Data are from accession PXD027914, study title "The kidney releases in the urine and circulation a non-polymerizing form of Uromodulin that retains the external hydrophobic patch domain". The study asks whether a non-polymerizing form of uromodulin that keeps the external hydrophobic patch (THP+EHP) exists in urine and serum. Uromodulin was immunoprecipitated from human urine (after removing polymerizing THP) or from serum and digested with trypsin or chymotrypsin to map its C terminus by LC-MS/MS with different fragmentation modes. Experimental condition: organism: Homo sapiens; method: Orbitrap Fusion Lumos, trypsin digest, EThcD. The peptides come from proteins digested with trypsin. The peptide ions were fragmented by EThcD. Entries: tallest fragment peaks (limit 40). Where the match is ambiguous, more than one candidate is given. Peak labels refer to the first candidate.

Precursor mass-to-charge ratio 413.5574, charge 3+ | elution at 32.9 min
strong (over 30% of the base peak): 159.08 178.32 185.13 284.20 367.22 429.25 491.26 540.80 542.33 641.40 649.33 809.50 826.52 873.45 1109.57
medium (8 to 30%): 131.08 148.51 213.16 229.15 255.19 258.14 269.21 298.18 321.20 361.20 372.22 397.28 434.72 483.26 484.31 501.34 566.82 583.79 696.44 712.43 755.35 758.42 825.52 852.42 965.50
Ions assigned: 755.35 [y6]; 434.72 [y7(2+)]; 491.26 [y8(2+)]; 540.80 [y9(2+)]; 367.22 [z3]; 852.42 [z7]; 965.50 [z8]; 483.26 [z8(2+)]; 159.08 [b2]; 258.14 [b3]; 484.31 [b5]; 501.34 [c5]; 758.42 [c7]; 873.45 [c8]; 1109.57 [c10]; 229.15 [y2-NH3]; 131.08 [a2]; 284.20 [internal AVL]; 397.28 [internal AVLI]
Putative IDs:
1) SAVLIC[+57.0215]PDHVK: 0.99
Formula: C54H91N15O16S
Error: +1.2 ppm
Share of listed intensity explained: 44%
Cleavages seen: 7 of 10
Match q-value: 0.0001
Order not fixed by the main ion series: S1-A2, C6-P7, H9-V10